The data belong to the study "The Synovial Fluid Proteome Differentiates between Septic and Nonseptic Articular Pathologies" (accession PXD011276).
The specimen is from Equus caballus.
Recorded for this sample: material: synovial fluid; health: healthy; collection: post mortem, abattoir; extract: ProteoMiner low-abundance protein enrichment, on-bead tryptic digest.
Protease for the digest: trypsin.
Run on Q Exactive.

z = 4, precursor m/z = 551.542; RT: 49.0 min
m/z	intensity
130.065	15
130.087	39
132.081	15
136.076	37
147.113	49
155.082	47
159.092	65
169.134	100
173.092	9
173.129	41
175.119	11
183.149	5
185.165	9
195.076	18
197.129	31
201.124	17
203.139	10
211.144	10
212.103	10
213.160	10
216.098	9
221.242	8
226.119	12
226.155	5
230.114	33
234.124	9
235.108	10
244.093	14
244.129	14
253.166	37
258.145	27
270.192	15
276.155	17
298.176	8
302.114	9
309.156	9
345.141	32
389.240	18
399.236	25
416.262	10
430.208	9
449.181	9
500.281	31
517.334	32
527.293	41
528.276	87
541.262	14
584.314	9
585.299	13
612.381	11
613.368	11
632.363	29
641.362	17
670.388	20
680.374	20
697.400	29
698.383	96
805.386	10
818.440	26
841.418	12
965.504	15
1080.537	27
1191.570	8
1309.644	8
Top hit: LREQ(+0.98)LGPVTQDFWDKLEK
Match confidence: 95%
Modifications: deamidation on Q4; Elemental formula: C100H155N25O31; Bonds covered: 14 of 17; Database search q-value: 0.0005; Measured neutral mass: 2202.139 Da; Residues whose order the peaks leave open: L1-R2, P7-V8, T9-Q10
Fragment assignments:
130.087	y1-17
147.113	y1
155.082	GP internal
159.092	imm(W)
169.134	PV-28 internal
173.129	VT-28 internal
197.129	PV internal
201.124	VT internal
212.103	TQ-18 internal
216.098	QD-28 internal
230.114	TQ internal
244.093	QD internal
244.129	DK internal
253.166	b2-17
258.145	y2-18
270.192	b2
276.155	y2
298.176	PVT internal
302.114	WD internal
345.141	TQD internal
389.240	y3
399.236	b3
430.208	WDK internal
449.181	DFW internal
500.281	a4
517.334	y4
528.276	b4
541.262	PVTQD internal
613.368	a5
632.363	y5
641.362	b5
670.388	a6
680.374	b6-18
698.383	b6
818.440	y6
965.504	y7
1080.537	y8
1191.570	y9-17
1309.644	y10